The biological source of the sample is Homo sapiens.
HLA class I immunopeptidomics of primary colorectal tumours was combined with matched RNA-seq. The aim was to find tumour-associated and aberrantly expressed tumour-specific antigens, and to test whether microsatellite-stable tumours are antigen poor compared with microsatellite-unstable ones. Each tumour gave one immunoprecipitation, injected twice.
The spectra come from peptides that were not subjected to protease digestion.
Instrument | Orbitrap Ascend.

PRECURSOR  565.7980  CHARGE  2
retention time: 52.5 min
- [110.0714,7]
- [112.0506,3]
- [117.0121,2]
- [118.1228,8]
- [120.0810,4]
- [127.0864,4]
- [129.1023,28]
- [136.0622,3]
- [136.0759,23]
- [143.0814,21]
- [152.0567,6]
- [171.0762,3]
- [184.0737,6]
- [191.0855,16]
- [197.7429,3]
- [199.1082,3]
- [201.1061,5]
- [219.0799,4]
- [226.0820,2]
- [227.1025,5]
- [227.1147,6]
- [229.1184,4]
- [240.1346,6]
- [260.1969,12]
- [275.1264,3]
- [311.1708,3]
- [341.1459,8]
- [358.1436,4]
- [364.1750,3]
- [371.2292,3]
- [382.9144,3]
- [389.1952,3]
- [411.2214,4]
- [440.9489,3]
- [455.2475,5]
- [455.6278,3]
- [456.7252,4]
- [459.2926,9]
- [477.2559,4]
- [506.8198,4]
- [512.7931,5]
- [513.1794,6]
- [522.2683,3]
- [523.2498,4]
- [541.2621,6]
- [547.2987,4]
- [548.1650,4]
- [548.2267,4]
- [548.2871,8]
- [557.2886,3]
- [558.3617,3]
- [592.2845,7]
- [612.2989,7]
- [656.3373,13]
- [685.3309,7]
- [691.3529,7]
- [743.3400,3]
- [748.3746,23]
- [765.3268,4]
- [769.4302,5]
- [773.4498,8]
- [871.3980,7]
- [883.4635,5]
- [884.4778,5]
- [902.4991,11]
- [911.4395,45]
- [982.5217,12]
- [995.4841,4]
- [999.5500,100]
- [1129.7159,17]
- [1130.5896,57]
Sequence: MPENTVAQKL - very strong
Modified residues: none; Formula: C48H83N13O16S; Matched intensity: 41%; Backbone bonds with an ion: 7 of 9; Protein: Myosin-10 (MYH10, P35580); Residues: 372-381; Species: Homo sapiens; Precursor neutral mass: 1129.581 Da; Stretches of unproven order: N4-T5, K9-L10
Explained peaks:
| m/z | ion |
|---|---|
| 999.55 | y9 |
| 1130.59 | precursor |
| 982.52 | y9-NH3 |
| 260.20 | y2 |
| 902.50 | y8 |
| 459.29 | y4 |
| 773.45 | y7 |
| 341.15 | internal PEN |
| 612.30 | internal PENTVA |
| 871.40 | b8 |
| 541.26 | internal PENTV |
| 201.11 | a2 |
| 884.48 | y8-H2O |
| 358.14 | b3 |
| 743.34 | b7 |
| 557.29 | precursor-NH3^2+ |
| 558.36 | y5 |
| 371.23 | y3-NH3 |